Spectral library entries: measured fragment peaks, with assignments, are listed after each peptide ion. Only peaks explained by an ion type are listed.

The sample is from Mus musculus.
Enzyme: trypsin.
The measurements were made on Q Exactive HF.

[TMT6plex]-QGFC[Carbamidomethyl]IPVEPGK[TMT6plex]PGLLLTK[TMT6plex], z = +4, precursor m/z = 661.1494
120.08 / 44 imm. F
133.04 / 13 imm. C(cam)
230.17 / 100 tag ion
268.17 / 11 internal PGL
326.17 / 8 internal PVE
330.23 / 5 a1
358.23 / 13 b1
376.28 / 50 y1
381.25 / 5 internal PGLL
400.27 / 3 y5-NH3^2
415.25 / 23 b2
477.32 / 24 y2
512.34 / 20 internal PGK[TMT6plex]
534.32 / 12 a3
562.32 / 33 b3
590.41 / 18 y3
595.38 / 4 internal PGLLLT
641.38 / 6 internal EPGK[TMT6plex]
664.46 / 5 y8^2
692.97 / 5 y9^2
694.35 / 25 a4
703.49 / 8 y4
722.35 / 48 b4
741.49 / 32 y10^2
779.50 / 2 internal PGK[TMT6plex]PGL
797.01 / 3 y11-H2O^2
806.02 / 6 y11^2
807.44 / 15 a5
835.43 / 21 b5
837.50 / 2 internal PVEPGK[TMT6plex]
873.60 / 4 y6
904.08 / 6 y13^2
970.65 / 21 y7
ID confidence: 0.99

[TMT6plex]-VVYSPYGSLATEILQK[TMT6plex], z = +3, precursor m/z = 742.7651
136.08 / 5 imm. Y
173.13 / 4 internal SL-CO
185.09 / 4 internal SP
201.12 / 3 internal SL
213.09 / 4 internal TE-H2O
230.17 / 83 tag ion
231.10 / 14 internal TE
233.13 / 11 internal PY-CO
261.12 / 6 internal PY
284.12 / 6 internal ATE-H2O
301.24 / 15 a1
302.14 / 4 internal ATE
318.14 / 7 internal PYG
329.24 / 26 b1
376.28 / 84 y1
400.31 / 4 a2
405.18 / 6 internal SPYG
428.31 / 44 b2
486.32 / 6 y2-H2O
487.31 / 17 y2-NH3
504.33 / 62 y2
591.37 / 38 b3
617.42 / 49 y3
660.39 / 38 b4-H2O
678.40 / 100 b4
730.50 / 20 y4
910.53 / 5 a6
938.52 / 18 b6
960.59 / 5 y6
995.54 / 15 b7
1054.58 / 5 a8
1064.56 / 30 b8-H2O
1082.57 / 18 b8
ID confidence: 0.99

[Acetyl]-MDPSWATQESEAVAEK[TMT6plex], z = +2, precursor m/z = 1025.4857
157.10 / 10 internal PS-CO
159.09 / 62 imm. W
167.08 / 47 internal PS-H2O
174.06 / 6 b1
185.09 / 43 internal PS
213.09 / 8 internal DP
217.08 / 7 internal ES
230.11 / 19 internal TQ
230.17 / 100 tag ion
282.11 / 54 internal DPS-H2O
289.09 / 18 b2
300.12 / 9 internal DPS
353.16 / 19 internal PSW-H2O
358.27 / 6 y1-H2O
371.17 / 7 internal PSW
376.28 / 88 y1
455.16 / 21 b4-H2O
473.17 / 7 b4
505.32 / 35 y2
576.36 / 78 y3
641.24 / 6 b5-H2O
675.42 / 23 y4
746.46 / 21 y5
962.54 / 22 y7
ID confidence: 0.99

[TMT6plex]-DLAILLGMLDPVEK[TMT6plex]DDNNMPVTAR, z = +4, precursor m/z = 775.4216
145.10 / 2 internal TA-CO
158.09 / 3 y1-NH3
161.07 / 5 internal GM-CO
169.13 / 13 internal PV-CO
171.11 / 2 internal LG
173.09 / 2 internal TA
175.12 / 11 y1
185.09 / 1 internal DP-CO
189.07 / 6 internal GM
197.13 / 7 internal PV
199.18 / 2 internal IL-CO
201.12 / 2 internal VT
213.09 / 3 internal DP
227.18 / 3 internal IL
229.09 / 1 internal NN
229.12 / 2 internal LD
230.17 / 19 tag ion
246.16 / 3 y2
280.17 / 2 internal PVT-H2O
284.20 / 3 internal LLG
298.18 / 5 internal PVT
302.15 / 2 internal LGM
326.17 / 2 internal LDP
330.18 / 4 y3-NH3
345.20 / 13 b1
347.20 / 5 y3
360.16 / 2 internal MLD
417.18 / 2 internal GMLD
430.29 / 5 a2
446.27 / 3 y4
458.28 / 20 b2
487.31 / 2 internal EK[TMT6plex]
501.32 / 7 a3
526.30 / 4 y5-NH3
529.32 / 76 b3
543.33 / 21 y5
614.41 / 9 a4
642.40 / 100 b4
674.37 / 5 y6
683.43 / 2 internal PVEK[TMT6plex]
717.36 / 2 internal EK[TMT6plex]DD
727.49 / 4 a5
745.38 / 5 y11^2
755.49 / 66 b5
771.38 / 2 y7-NH3
788.41 / 4 y7
798.46 / 5 internal PVEK[TMT6plex]D
800.90 / 2 y12-H2O^2
809.91 / 4 y12^2
859.44 / 3 y13^2
868.57 / 9 b6
885.42 / 2 y8-NH3
898.96 / 2 y14-H2O^2
899.46 / 4 y14-NH3^2
902.45 / 17 y8
907.97 / 38 y14^2
913.48 / 8 internal PVEK[TMT6plex]DD
925.59 / 25 b7
956.97 / 1 y15-NH3^2
965.48 / 4 y15^2
1017.48 / 10 y9
1022.02 / 1 y16^2
1022.52 / 2 y16^2 M+1
1056.63 / 2 b8
1116.05 / 1 y18^2
1132.51 / 3 y10
ID confidence: 0.99

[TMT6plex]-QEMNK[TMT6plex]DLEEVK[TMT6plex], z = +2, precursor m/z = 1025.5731
230.17 / 100 tag ion
330.23 / 14 a1
358.23 / 20 b1
376.27 / 45 y1
459.28 / 9 a2
473.29 / 1 internal K[TMT6plex]D
475.34 / 26 y2
487.27 / 28 b2
586.38 / 3 y3-H2O
590.32 / 4 a3
602.82 / 15 b6^2
604.39 / 16 y3
618.31 / 8 b3
659.37 / 3 b7^2
659.90 / 1 y7^2
715.42 / 3 y4-H2O
716.92 / 3 y8^2
718.37 / 3 internal MNK[TMT6plex]D
723.89 / 7 b8^2
732.35 / 10 b4
733.43 / 8 y4
782.44 / 3 y9^2
788.41 / 12 b9^2
837.94 / 1 b10^2
846.51 / 25 y5
846.96 / 1 y10^2
961.54 / 7 y6
1016.57 / 1 precursor-H2O^2
1017.06 / 6 precursor-NH3^2
1061.61 / 7 a5
1089.61 / 8 b5
1186.62 / 1 b6-H2O
1187.61 / 2 b6-NH3
1204.64 / 35 b6
1289.73 / 3 a7
1317.72 / 7 b7
1318.80 / 4 y7
1418.76 / 3 a8
1428.75 / 1 b8-H2O
1432.84 / 2 y8
1446.77 / 9 b8
1547.81 / 6 a9
1563.88 / 3 y9
1575.80 / 12 b9
1646.87 / 1 a10
1674.88 / 5 b10
ID confidence: 0.99